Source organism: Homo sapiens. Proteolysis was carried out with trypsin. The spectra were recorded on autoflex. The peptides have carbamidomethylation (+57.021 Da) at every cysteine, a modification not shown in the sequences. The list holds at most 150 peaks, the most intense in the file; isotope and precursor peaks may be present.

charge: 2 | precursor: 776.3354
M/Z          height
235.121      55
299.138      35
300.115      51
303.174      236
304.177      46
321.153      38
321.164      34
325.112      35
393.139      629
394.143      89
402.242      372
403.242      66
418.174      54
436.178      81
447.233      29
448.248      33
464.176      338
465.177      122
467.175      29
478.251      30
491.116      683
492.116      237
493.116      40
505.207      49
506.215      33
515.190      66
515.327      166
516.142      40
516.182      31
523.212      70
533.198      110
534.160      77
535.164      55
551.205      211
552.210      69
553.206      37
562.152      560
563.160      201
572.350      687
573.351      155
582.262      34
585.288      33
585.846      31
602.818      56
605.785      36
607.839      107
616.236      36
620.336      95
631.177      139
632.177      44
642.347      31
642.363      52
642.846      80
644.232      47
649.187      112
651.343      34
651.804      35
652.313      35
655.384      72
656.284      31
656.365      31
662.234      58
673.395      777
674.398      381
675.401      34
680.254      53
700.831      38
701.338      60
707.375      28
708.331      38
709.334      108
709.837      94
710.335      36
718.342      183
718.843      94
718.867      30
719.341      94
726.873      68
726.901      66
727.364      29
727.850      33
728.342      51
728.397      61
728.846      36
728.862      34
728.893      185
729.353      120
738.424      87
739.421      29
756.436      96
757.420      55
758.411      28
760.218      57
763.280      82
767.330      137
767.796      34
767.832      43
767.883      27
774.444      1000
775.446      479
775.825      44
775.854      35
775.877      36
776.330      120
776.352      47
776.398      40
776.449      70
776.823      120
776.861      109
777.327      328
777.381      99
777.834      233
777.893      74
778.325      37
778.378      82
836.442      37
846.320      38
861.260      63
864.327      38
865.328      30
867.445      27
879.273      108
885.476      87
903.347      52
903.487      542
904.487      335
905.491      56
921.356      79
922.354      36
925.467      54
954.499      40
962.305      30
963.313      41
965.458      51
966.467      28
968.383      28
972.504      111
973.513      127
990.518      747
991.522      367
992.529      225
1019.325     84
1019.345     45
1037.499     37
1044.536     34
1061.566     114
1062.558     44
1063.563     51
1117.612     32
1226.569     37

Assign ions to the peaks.
774.444: y7; 673.395: y6; 990.518: y9; 572.350: y5; 491.116: b4; 393.139: b4-H3PO4; 562.152: b5; 903.487: y8; 775.446: y7 M+1; 674.398: y6 M+1; 402.242: y3; 991.522: y9 M+1; 464.176: b5-H3PO4; 904.487: y8 M+1; 492.116: b4 M+1; 303.174: y2; 992.529: y9 M+2; 551.205: b6-H3PO4; 563.160: b5 M+1; 515.327: y4; 573.351: y5 M+1; 631.177: b6-H2O; 767.330: parent-H2O++; 973.513: y9-H2O M+1; 465.177: b5-H3PO4 M+1; 776.330: parent++; 1061.566: y10; 649.187: b6; 972.504: y9-H2O; 879.273: b8; 756.436: y7-H2O; 394.143: b4-H3PO4 M+1; 885.476: y8-H2O; 1019.325: b10-H2O; 534.160: a5; 655.384: y6-H2O; 552.210: b6-H3PO4 M+1; 403.242: y3 M+1; 861.260: b8-H2O; 760.218: b7-H2O; 905.491: y8 M+2; 757.420: y7-NH3; 535.164: a5 M+1; 680.254: b7-H3PO4; 304.177: y2 M+1; 632.177: b6-H2O M+1; 767.832: parent-H2O++ M+1; 493.116: b4 M+2; 675.401: y6 M+2; 1044.536: y10-NH3; 656.365: y6-NH3; 962.305: b9-H2O

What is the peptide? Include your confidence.
(pyro)-QPS(ph)DASETTGLVQR - almost certain

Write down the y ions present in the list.
y2, y3, y4, y5, y6, y7, y8, y9 and y10.

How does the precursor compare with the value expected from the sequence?
Referenced to the computed m/z of 776.3380, the error is -3.3 ppm.

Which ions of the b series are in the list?
b4, b5, b6 and b8.

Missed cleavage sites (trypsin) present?
None were missed.